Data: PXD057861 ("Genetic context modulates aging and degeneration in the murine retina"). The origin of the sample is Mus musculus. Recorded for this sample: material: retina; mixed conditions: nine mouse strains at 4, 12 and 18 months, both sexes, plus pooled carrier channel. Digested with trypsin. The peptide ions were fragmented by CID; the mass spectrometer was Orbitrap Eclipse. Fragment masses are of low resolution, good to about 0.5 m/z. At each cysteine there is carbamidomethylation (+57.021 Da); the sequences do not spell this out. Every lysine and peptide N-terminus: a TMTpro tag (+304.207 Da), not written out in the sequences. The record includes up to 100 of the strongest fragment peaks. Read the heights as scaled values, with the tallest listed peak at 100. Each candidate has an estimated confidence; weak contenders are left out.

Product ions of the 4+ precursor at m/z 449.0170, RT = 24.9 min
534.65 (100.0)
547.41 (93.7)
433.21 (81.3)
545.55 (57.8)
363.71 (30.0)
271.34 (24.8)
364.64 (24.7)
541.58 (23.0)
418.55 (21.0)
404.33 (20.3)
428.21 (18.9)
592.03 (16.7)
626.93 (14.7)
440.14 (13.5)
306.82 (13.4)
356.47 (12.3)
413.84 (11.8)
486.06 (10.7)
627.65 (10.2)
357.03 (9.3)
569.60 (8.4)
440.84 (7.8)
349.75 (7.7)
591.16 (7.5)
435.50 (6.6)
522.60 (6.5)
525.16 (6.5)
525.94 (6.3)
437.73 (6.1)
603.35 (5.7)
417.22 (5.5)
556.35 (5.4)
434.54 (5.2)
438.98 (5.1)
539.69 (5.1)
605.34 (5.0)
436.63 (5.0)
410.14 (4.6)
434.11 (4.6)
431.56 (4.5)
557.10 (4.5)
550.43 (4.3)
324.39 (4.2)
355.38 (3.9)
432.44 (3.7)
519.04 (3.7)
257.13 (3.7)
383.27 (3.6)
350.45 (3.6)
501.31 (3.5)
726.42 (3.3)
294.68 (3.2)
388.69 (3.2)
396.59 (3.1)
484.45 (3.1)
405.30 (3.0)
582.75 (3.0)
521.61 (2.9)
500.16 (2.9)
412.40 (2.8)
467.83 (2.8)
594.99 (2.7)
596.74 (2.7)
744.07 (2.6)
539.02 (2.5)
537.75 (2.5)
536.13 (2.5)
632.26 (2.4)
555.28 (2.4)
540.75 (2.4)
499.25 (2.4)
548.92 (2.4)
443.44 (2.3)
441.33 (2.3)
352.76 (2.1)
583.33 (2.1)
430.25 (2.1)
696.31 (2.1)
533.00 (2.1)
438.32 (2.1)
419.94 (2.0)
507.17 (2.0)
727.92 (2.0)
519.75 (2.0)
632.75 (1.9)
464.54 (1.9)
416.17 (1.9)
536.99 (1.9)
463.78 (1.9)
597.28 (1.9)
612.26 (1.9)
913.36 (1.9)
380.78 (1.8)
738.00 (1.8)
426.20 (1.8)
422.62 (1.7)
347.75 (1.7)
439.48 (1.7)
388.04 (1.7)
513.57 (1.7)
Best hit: VHANPHERPK [98%]
Formula: C67[13C]14H131N21[15N]4O20
Calculated monoisotopic mass: 1792.0353 Da
Precursor mass error: +2.0 ppm
Bond coverage: 6 of 9
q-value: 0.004
Organism: Mus musculus
Order not fixed by the main ion series: H6-E7, R8-K10
Annotated peaks:
y(6)^2: 534.65
y(1)-H2O: 433.21
b(7)^2: 545.55
b(4)^2: 363.71
b(2)^2: 271.34
b(2): 541.58
y(8)^3: 418.55
b(1): 404.33
y(8)^2: 626.93
b(3)^2: 306.82
y(5)^2: 486.06
y(1)-H2O isotope: 434.11
b(4): 726.42
b(1) isotope: 405.30